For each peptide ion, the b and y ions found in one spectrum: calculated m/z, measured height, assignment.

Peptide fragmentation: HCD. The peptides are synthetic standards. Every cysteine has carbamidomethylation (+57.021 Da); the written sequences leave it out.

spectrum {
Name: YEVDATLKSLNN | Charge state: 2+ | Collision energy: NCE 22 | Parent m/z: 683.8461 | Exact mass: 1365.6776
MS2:
- "133.061","5" <y1>
- "247.104","14" <y2>
- "293.113","100" <b2>
- "360.188","2" <y3>
- "392.182","24" <b3>
- "447.220","5" <y4>
- "504.256","1" <b9++>
- "507.209","14" <b4>
- "537.793","9" <y10++>
- "560.798","2" <b10++>
- "575.315","18" <y5>
- "578.246","12" <b5>
- "602.314","2" <y11++>
- "617.819","18" <b11++>
- "679.293","7" <b6>
- "688.399","18" <y6>
- "789.446","25" <y7>
- "792.377","6" <b7>
- "860.484","15" <y8>
- "920.472","4" <b8>
- "975.511","35" <y9>
- "1007.504","4" <b9>
- "1074.579","40" <y10>
- "1120.589","12" <b10>
- "1203.622","2" <y11>
- "1234.631","3" <b11>
}

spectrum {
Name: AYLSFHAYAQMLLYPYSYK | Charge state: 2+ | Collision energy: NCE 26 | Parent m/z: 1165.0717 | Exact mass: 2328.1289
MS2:
- "147.113","2" <y1>
- "310.176","6" <y2>
- "397.208","11" <y3>
- "642.298","3" <b11++>
- "657.324","100" <y5>
- "698.840","6" <b12++>
- "719.351","23" <b6>
- "755.382","3" <b13++>
- "790.388","32" <b7>
- "820.388","39" <y6>
- "874.429","23" <y14++>
- "933.472","14" <y7>
- "947.963","10" <y15++>
- "953.452","21" <b8>
- "991.479","8" <y16++>
- "1024.489","11" <b9>
- "1046.556","9" <y8>
- "1048.021","13" <y17++>
- "1152.547","8" <b10>
- "1177.596","9" <y9>
- "1283.588","7" <b11>
- "1305.655","6" <y10>
- "1376.692","16" <y11>
- "1396.672","10" <b12>
- "1509.756","21" <b13>
- "1539.755","15" <y12>
- "1610.792","12" <y13>
- "1672.819","17" <b14>
}

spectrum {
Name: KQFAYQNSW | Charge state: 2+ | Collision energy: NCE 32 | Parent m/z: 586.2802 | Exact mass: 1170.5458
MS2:
- "205.097","100" <y1>
- "257.161","16" <b2>
- "292.129","86" <y2>
- "404.229","31" <b3>
- "406.172","15" <y3>
- "475.266","49" <b4>
- "484.235","7" <b8++>
- "638.330","57" <b5>
- "766.388","47" <b6>
- "880.431","31" <b7>
- "967.463","32" <b8>
}

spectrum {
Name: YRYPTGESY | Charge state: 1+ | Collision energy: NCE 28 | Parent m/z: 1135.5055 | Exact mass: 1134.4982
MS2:
- "269.113","2" <y2>
- "320.172","20" <b2>
- "483.235","21" <b3>
- "556.225","2" <y5>
- "653.278","57" <y6>
- "681.336","4" <b5>
- "738.357","3" <b6>
- "816.341","38" <y7>
- "867.400","41" <b7>
- "954.432","13" <b8>
- "972.442","100" <y8>
}

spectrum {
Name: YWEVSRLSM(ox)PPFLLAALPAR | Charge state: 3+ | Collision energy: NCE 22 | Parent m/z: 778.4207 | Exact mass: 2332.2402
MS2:
- "175.119","14" <y1>
- "343.209","18" <y3>
- "350.150","20" <b2>
- "456.293","11" <y4>
- "479.193","10" <b3>
- "527.330","22" <y5>
- "578.261","3" <b4>
- "583.358","100" <y11++>
- "584.776","13" <b9++>
- "598.367","47" <y6>
- "633.303","3" <b10++>
- "656.876","4" <y12++>
- "700.392","4" <y13++>
- "711.451","36" <y7>
- "755.363","23" <b12++>
- "756.934","3" <y14++>
- "811.905","32" <b13++>
- "824.535","16" <y8>
- "868.447","21" <b14++>
- "878.501","10" <y16++>
- "903.966","11" <b15++>
- "928.035","13" <y17++>
- "934.478","5" <b7>
- "939.485","23" <b16++>
- "971.604","3" <y9>
- "992.556","37" <y18++>
- "1021.510","5" <b8>
- "1165.709","15" <y11>
- "1168.546","41" <b9>
}

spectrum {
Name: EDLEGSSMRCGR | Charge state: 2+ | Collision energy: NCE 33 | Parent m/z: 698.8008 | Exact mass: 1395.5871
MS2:
- "175.119","8" <y1>
- "232.140","6" <y2>
- "245.077","15" <b2>
- "358.161","5" <b3>
- "392.171","9" <y3>
- "455.703","31" <y8++>
- "576.766","100" <y10++>
- "634.280","15" <y11++>
}

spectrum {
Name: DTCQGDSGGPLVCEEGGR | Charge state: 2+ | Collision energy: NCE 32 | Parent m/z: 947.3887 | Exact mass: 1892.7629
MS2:
- "175.119","4" <y1>
- "217.082","6" <b2>
- "232.140","5" <y2>
- "289.162","25" <y3>
- "377.113","7" <b3>
- "418.204","17" <y4>
- "505.171","4" <b4>
- "508.745","2" <y9++>
- "547.247","15" <y5>
- "562.193","8" <b5>
- "707.278","100" <y6>
- "806.346","35" <y7>
- "821.273","1" <b8>
- "839.351","2" <y16++>
- "878.294","5" <b9>
- "919.430","4" <y8>
- "1016.483","46" <y9>
- "1073.504","32" <y10>
- "1088.431","2" <b11>
- "1130.526","54" <y11>
- "1217.558","56" <y12>
- "1332.585","20" <y13>
- "1389.606","59" <y14>
- "1517.665","10" <y15>
}

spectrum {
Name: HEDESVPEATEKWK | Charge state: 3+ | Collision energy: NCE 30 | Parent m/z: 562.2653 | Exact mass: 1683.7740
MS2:
- "147.113","7" <y1>
- "267.109","7" <b2>
- "333.192","4" <y2>
- "346.192","1" <y5++>
- "381.711","4" <y6++>
- "382.136","3" <b3>
- "446.232","2" <y7++>
- "461.287","2" <y3>
- "494.759","100" <y8++>
- "511.178","8" <b4>
- "598.210","34" <b5>
- "691.377","8" <y5>
- "697.279","32" <b6>
- "762.414","15" <y6>
- "891.457","8" <y7>
- "923.374","3" <b8>
- "988.510","23" <y8>
}

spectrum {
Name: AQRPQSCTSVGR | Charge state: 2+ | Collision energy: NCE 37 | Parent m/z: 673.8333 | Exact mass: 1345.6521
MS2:
- "175.119","19" <y1>
- "200.103","22" <b2>
- "356.204","33" <b3>
- "496.235","18" <y9++>
- "574.285","12" <y10++>
- "766.351","17" <y7>
- "991.463","100" <y9>
- "1016.458","21" <b9>
- "1172.548","12" <b11>
}

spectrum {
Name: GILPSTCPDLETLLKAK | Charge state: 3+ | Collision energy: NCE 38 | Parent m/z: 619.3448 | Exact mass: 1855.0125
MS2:
- "147.113","25" <y1>
- "171.113","100" <b2>
- "218.150","48" <y2>
- "284.197","15" <b3>
- "337.234","4" <y6++>
- "346.245","51" <y3>
- "459.329","49" <y4>
- "564.337","20" <y10++>
- "569.329","3" <b6>
- "572.413","22" <y5>
- "644.352","18" <y11++>
- "673.461","55" <y6>
- "694.876","3" <y12++>
- "729.360","3" <b7>
- "738.392","5" <y13++>
- "786.919","19" <y14++>
- "802.503","30" <y7>
- "843.461","3" <y15++>
- "915.587","19" <y8>
- "1030.614","12" <y9>
- "1127.667","89" <y10>
- "1287.698","16" <y11>
- "1388.745","6" <y12>
- "1475.777","8" <y13>
}

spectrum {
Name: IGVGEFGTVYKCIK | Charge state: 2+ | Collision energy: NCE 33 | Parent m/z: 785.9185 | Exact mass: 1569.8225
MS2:
- "147.113","60" <y1>
- "171.113","35" <b2>
- "260.197","18" <y2>
- "270.181","23" <b3>
- "327.203","9" <b4>
- "420.228","53" <y3>
- "456.245","13" <b5>
- "484.765","15" <y8++>
- "548.323","51" <y4>
- "558.299","29" <y9++>
- "603.314","10" <b6>
- "651.332","50" <y11++>
- "700.866","46" <y12++>
- "711.386","77" <y5>
- "729.376","67" <y13++>
- "810.454","34" <y6>
- "911.502","32" <y7>
- "968.523","100" <y8>
- "1115.592","94" <y9>
- "1244.634","24" <y10>
- "1301.656","82" <y11>
- "1311.640","11" <b12>
- "1457.746","11" <y13>
}

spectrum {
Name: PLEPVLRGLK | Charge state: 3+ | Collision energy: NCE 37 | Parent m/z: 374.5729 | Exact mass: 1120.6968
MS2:
- "147.113","43" <y1>
- "211.144","54" <b2>
- "260.197","4" <y2>
- "317.218","13" <y3>
- "340.187","22" <b3>
- "343.240","3" <y6++>
- "391.766","48" <y7++>
- "437.239","7" <b4>
- "456.287","15" <y8++>
- "473.319","18" <y4>
- "488.303","3" <b9++>
- "586.404","84" <y5>
- "685.472","74" <y6>
- "782.525","100" <y7>
- "911.567","6" <y8>
}